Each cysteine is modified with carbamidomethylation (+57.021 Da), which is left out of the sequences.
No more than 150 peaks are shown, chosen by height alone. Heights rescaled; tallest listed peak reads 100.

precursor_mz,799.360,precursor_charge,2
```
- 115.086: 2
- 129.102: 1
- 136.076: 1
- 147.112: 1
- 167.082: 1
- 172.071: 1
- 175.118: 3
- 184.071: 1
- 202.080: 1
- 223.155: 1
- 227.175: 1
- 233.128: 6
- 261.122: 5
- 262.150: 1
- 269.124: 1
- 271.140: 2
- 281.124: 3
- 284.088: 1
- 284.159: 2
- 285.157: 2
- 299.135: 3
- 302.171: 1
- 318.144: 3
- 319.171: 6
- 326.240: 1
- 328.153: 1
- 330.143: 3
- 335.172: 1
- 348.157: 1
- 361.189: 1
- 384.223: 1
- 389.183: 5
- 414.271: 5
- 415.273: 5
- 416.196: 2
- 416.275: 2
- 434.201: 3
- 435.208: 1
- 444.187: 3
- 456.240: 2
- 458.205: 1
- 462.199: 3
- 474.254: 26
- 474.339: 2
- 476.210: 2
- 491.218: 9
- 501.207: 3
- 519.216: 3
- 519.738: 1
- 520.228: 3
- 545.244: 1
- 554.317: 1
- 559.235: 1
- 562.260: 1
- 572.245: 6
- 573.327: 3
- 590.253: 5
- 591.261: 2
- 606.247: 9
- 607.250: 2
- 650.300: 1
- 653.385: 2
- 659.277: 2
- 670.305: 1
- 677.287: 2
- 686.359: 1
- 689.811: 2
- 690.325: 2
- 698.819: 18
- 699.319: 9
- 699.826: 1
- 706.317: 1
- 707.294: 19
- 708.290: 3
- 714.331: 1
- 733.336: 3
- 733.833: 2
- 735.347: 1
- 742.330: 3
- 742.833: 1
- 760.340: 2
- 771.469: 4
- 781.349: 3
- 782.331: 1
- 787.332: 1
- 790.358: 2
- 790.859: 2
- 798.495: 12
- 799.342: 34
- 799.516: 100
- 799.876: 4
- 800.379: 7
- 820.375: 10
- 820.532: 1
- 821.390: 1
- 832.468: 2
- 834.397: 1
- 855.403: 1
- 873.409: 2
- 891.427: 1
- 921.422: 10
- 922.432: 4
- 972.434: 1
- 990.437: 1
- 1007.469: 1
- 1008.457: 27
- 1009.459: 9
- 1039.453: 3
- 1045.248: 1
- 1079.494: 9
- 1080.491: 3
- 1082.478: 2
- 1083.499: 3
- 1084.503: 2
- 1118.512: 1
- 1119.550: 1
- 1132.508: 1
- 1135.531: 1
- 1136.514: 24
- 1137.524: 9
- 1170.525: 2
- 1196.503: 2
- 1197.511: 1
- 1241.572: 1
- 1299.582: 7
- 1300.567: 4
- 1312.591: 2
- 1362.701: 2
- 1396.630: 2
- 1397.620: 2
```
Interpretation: GGSPYGASTITN[+0.9840]GDGSR (99%)
PTMs: deamidation on N12 | Molecular formula: C64H100N20O28 | Matched intensity: 50% | Bonds covered: 15 of 16 | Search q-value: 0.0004 | Neutral mass: 1596.705 Da | Residues whose order the peaks leave open: none
Marked peaks: 175.118 = y1, 262.150 = y2, 319.171 = y3, 434.201 = y4, 491.218 = y5, 606.247 = y6, 707.294 = y7, 820.375 = y8, 921.422 = y9, 1008.457 = y10, 1079.494 = y11, 1136.514 = y12, 1299.582 = y13, 650.300 = y13²⁺, 1396.630 = y14, 698.819 = y14²⁺, 742.330 = y15²⁺, 202.080 = b3, 299.135 = b4, 462.199 = b5, 519.216 = b6, 590.253 = b7, 677.287 = b8, 891.427 = b10, 416.196 = y4-H2O, 990.437 = y10-H2O, 1118.512 = y12-H2O, 689.811 = y14-H2O²⁺, 733.336 = y15-H2O²⁺, 184.071 = b3-H2O, 281.124 = b4-H2O, 444.187 = b5-H2O, 501.207 = b6-H2O, 572.245 = b7-H2O, 659.277 = b8-H2O, 873.409 = b10-H2O, 271.140 = a4, 562.260 = a7, 790.358 = precursor-H2O²⁺, 233.128 = int. PY-CO, 261.122 = int. PY, 284.159 = int. STI-H2O, 302.171 = int. STI, 318.144 = int. PYG, 330.143 = int. SPY-H2O, 348.157 = int. SPY, 389.183 = int. PYGA, 476.210 = int. PYGAS, 136.076 = Y immonium, 435.208 = y4 isotope, 591.261 = b7 isotope, 607.250 = y6 isotope, 699.319 = y14²⁺ isotope, 699.826 = y14²⁺ 2nd isotope, 733.833 = y15-H2O²⁺ isotope, 742.833 = y15²⁺ isotope, 790.859 = precursor-H2O²⁺ isotope, 922.432 = y9 isotope, 1009.459 = y10 isotope, 1080.491 = y11 isotope, 1137.524 = y12 isotope

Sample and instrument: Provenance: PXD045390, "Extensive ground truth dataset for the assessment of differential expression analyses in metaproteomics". The protein sample was treated with trypsin for digestion. Fragmentation was carried out by HCD, with Orbitrap Exploris 480 as the instrument.